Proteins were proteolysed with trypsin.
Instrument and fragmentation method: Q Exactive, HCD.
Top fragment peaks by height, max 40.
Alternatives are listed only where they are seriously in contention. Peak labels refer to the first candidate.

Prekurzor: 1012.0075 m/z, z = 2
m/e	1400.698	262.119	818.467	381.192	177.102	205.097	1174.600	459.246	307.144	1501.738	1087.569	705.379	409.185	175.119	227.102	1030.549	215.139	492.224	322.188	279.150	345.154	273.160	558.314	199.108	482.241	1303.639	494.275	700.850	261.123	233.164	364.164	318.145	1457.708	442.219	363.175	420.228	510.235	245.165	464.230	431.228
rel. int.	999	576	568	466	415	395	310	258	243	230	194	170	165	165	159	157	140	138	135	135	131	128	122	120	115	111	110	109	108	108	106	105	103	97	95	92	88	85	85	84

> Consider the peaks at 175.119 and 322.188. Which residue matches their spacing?
For a gap of 147.069, the match is phenylalanine (F), with residue mass 147.068.

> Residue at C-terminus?
R = arginine.

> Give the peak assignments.
175.119: y(1)
322.188: y(2)
459.246: y(3)
558.314: y(4)
705.379: y(5)
818.467: y(6)
1030.549: y(8)
1087.569: y(9)
1174.600: y(10)
1303.639: y(11)
1400.698: y(12)
700.850: y(12)(2+)
1501.738: y(13)
205.097: b(2)
262.119: b(3)
409.185: b(4)
442.219: y(3)-NH3
177.102: a(2)
381.192: a(4)
199.108: TP internal
215.139: IT internal
227.102: PE internal

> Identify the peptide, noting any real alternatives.
1. GFGFITPESGPDLFVHFR (confidence 99%)

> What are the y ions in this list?
y1, y2, y3, y4, y5, y6, y8, y9, y10, y11, y12 and y13.

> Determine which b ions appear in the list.
b2, b3 and b4.

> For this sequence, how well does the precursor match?
Theoretical m/z = 1012.0072, thus error = +0.2 ppm.